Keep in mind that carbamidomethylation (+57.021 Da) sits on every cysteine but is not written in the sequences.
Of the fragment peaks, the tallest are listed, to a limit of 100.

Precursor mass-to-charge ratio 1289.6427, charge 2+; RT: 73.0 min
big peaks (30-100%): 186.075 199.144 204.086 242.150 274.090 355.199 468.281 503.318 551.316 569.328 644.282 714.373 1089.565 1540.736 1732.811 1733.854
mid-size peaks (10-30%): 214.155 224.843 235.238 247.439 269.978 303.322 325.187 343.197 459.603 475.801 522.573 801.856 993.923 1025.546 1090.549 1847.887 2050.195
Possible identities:
#1 (ac)-AIQLTYNPDESSKPNM(ox)IDAATLK (confidence 40%)
Matched peaks: y5 at 503.318; y10 at 1089.565; y16 at 1732.811; b3 at 355.199; b4 at 468.281; b5 at 569.328; b5-H2O at 551.316; b6-H2O at 714.373; a2 at 199.144; internal IQ-CO at 214.155; internal IQ at 242.150; internal QLT-H2O at 325.187; internal QLT at 343.197

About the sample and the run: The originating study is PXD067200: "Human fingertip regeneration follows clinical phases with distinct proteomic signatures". In terms of species, the sample is from Homo sapiens. The sample: material: wound fluid; clinical group: fingertip amputation wound; treatment: silicone finger cap. Proteins were digested with trypsin. Source instrument: Q Exactive HF.